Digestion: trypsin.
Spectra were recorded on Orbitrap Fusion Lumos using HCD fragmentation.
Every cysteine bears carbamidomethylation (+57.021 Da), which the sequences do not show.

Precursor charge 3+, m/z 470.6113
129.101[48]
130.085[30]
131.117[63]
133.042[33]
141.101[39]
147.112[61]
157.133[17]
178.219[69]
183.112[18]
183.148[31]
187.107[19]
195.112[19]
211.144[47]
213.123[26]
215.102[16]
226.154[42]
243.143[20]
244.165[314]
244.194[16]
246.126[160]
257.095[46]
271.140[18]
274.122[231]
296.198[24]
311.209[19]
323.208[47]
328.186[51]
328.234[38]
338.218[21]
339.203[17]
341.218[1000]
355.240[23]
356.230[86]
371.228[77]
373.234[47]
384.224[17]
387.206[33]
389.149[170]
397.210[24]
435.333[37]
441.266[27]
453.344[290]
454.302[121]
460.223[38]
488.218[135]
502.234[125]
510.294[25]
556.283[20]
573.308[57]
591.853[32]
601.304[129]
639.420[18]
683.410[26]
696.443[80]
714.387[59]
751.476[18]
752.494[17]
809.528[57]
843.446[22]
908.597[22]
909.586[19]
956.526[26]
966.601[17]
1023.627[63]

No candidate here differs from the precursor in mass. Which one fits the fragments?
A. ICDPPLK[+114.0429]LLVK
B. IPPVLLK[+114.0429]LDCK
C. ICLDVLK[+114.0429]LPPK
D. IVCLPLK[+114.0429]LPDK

ICLDVLK[+114.0429]LPPK, labeled C. Matches among the b and y ions: 3 for A, 2 for B, 14 for C and 1 for D.

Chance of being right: 99%
Explained peaks: y1-H2O = 129.10 | y1-NH3 = 130.09 | imm. C(cam) = 133.04 | y1 = 147.11 | int LP-CO = 183.15 | int DV-CO = 187.11 | int PP = 195.11 | int LP = 211.14 | int DV = 215.10 | y2-H2O = 226.15 | y2 = 244.17 | a2 = 246.13 | b2 = 274.12 | y3-H2O = 323.21 | int LDV = 328.19 | int LK[+114.0429]-CO = 328.23 | y3 = 341.22 | int LK[+114.0429] = 356.23 | b3 = 387.21 | int CLD = 389.15 | y4 = 454.30 | int CLDV = 488.22 | b4 = 502.23 | a5 = 573.31 | b5 = 601.30 | y5 = 696.44 | b6 = 714.39 | y6 = 809.53 | y7 = 908.60 | b7 = 956.53 | y8 = 1023.63